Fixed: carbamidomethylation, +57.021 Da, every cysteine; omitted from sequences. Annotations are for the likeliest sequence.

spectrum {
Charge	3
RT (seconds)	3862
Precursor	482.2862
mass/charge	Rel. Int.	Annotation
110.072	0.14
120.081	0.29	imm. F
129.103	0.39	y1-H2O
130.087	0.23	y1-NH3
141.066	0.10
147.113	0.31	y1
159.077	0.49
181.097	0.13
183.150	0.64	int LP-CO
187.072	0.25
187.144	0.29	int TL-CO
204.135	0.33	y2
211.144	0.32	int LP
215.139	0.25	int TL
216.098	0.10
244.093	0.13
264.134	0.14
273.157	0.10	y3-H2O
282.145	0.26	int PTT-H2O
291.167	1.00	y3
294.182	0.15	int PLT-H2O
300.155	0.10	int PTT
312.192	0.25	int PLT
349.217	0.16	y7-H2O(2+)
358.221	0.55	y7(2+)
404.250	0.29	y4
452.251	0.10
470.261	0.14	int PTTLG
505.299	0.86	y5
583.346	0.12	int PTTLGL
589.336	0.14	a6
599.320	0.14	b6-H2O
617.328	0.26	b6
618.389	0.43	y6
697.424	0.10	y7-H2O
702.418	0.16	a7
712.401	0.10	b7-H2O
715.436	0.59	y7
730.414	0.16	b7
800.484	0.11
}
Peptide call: FPTTLGLPLTISGK
Chance of being right: 99%
Molecular formula: C68H113N15O19
Intensity explained: 84%
Bond coverage: 8 of 13
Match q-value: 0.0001

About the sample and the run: Protein digestion was performed with trypsin. The experiment used HCD for fragmentation.